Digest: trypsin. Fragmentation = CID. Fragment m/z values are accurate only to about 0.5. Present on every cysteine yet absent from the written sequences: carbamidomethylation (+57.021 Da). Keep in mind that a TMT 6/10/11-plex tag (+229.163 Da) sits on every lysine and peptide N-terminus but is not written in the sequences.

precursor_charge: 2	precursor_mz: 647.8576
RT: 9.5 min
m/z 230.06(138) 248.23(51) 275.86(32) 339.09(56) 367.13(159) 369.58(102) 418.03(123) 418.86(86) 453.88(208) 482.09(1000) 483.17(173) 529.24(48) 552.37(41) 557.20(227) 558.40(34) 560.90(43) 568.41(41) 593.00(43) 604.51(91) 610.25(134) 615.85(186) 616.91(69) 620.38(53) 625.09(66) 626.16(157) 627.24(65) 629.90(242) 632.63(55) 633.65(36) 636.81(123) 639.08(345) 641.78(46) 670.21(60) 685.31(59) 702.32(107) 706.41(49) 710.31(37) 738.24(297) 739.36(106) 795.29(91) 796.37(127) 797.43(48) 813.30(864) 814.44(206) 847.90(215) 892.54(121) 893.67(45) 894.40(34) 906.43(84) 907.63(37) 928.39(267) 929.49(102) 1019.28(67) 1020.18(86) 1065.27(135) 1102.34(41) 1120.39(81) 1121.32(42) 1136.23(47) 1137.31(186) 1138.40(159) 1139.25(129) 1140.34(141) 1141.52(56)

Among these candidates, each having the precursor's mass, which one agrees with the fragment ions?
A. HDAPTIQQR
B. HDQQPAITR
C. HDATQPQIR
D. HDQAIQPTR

HDQQPAITR, listed as B. Matched ions (b and y): 6 for A, 16 for B, 7 for C and 10 for D.

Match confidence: 0.99
Peaks accounted for:
a1+: 339.09
b1+: 367.13
b4++: 369.58
b2+: 482.09
b2+ iso1: 483.17
y5+: 557.20
b3+: 610.25
p-H2O++: 639.08
y6+: 685.31
a4+: 710.31
b4+: 738.24
b4+ iso1: 739.36
y7-H2O+: 795.29
y7+: 813.30
y7+ iso1: 814.44
b6+: 906.43
b6+ iso1: 907.63
y8+: 928.39
y8+ iso1: 929.49
b7+: 1019.28
b8+: 1120.39
b8+ iso1: 1121.32